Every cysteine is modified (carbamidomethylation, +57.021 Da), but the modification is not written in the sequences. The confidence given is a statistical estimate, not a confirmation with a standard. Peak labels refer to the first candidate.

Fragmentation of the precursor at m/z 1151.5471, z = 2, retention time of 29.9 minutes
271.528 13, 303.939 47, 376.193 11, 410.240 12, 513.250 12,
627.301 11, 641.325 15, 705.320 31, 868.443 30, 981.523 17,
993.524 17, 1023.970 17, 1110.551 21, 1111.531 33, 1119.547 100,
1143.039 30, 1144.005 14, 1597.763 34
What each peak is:
1119.55 parent-CH4SO++
1597.76 y13
705.32 b6
1143.04 parent-NH3++
868.44 y7
1110.55 y9
981.52 y8
641.33 b6-CH4SO
513.25 y4
627.30 y5
376.19 y3
Peptide: KKM(+15.99)EGDLNEMEIQLNHSNR
Conf.: 0.90
PTMs: oxidation on M3 | Molecular formula: C93H156N30O34S2 | Bonds covered: 7 of 18 | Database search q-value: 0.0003 | Precursor neutral mass: 2301.080 Da

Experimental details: Taxonomy: Mus musculus. The digesting enzyme was trypsin. Fragmentation: HCD; instrument: Q Exactive HF.